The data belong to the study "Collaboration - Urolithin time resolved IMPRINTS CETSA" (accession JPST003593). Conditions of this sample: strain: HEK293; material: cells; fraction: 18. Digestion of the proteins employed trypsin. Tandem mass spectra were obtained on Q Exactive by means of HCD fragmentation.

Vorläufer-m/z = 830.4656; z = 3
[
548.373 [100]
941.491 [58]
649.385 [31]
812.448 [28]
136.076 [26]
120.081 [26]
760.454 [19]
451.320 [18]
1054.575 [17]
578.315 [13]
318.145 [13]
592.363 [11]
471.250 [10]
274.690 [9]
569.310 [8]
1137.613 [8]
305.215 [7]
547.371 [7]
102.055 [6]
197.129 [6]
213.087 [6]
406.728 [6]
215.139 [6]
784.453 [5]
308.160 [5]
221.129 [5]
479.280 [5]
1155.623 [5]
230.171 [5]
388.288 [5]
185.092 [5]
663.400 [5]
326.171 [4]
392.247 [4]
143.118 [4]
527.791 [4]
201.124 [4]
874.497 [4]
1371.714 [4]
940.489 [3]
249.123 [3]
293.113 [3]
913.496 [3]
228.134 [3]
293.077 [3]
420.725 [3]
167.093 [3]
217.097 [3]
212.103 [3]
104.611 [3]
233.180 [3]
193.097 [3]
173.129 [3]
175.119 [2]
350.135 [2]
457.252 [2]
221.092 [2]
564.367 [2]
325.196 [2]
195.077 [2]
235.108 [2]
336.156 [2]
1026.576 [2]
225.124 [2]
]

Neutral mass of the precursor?
2488.375 Da, the result of (m/z minus 1.00728) times 3.

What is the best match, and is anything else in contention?
1) [TMTpro]-SSLGYEITFSLLNPDPK[TMTpro]	0.99

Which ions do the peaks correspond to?
imm(E) 102.06
imm(F) 120.08
imm(Y) 136.08
int SL-CO 173.13
int PD-CO 185.09
int GY-CO 193.10
int IT-H2O 197.13
int SL 201.12
int NP 212.10
int PD 213.09
int IT 215.14
int FS-H2O 217.10
int GY 221.09
int TF-CO 221.13
int LN 228.13
int FS 235.11
int TF 249.12
y2(2+) 274.69
int YE 293.11
whole tag 305.22
int TFS-H2O 318.15
int TFS 336.16
int GYE 350.14
b1 392.25
y1 451.32
b2 479.28
y2 548.37
a3 564.37
b3 592.36
b4 649.39
y3 663.40
y4 760.45
a5 784.45
b5 812.45
y5 874.50
a6 913.50
b6 941.49
a7 1026.58
b7 1054.58
b8-H2O 1137.61
b8 1155.62
b10-H2O 1371.71

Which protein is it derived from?
GPI-anchor transamidase component PIGS (PIGS, Q96S52), residues 223 to 239.